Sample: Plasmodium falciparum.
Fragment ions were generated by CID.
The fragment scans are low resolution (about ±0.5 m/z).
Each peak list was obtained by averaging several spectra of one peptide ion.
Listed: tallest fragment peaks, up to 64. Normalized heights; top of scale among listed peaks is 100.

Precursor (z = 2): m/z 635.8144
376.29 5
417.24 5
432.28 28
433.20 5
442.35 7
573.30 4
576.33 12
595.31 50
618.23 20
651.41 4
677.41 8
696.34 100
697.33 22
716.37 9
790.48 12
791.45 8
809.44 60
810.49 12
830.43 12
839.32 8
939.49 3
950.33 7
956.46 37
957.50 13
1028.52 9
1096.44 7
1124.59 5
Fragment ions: 432.28 is y3, 433.20 is y3 M+1, 595.31 is y4, 696.34 is y5, 697.33 is y5 M+1, 809.44 is y6, 810.49 is y6 M+1, 839.32 is b7, 939.49 is y7-NH3, 950.33 is b8-H2O, 956.46 is y7, 957.50 is y7 M+1, 1096.44 is b9
Peptide call: GWAFITYEQR
Assignment confidence: 0.99
Modified residues: none
Calculated mass: 1269.6142 Da
Bond coverage: 6 of 9